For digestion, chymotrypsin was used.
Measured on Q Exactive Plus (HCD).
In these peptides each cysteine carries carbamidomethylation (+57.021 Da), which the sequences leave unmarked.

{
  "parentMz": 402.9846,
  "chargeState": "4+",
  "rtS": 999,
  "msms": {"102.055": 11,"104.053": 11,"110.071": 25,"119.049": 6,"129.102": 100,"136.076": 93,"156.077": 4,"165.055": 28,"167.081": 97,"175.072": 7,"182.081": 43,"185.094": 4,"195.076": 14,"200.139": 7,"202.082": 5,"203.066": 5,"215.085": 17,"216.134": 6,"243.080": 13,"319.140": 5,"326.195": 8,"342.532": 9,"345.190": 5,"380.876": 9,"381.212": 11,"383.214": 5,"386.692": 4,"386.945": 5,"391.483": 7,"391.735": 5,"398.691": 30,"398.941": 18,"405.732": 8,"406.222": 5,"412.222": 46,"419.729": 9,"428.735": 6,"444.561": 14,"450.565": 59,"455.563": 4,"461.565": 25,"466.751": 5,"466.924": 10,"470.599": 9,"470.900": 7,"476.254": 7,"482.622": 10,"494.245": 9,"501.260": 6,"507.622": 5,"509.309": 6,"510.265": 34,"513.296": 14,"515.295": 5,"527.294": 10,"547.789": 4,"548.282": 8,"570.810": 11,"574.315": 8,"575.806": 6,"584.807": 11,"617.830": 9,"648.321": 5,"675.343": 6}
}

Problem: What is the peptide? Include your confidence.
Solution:
1. AKKMKELEAAKKAY 99%

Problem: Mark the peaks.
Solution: immonium Y (136.076), y1 (182.081), y13^3 (513.296), y3 (381.212), immonium E (102.055), immonium M (104.053), y12^3 (470.599), y6^2 (326.195), b2 (200.139), y4 (509.309), b9^2 (515.295)

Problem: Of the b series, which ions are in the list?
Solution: b2 and b9.

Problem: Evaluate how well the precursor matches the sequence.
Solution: The theoretical value, m/z 402.9840, yields a relative error of +1.5 ppm.

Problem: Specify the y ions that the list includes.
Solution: y1, y3, y4, y6, y12 and y13.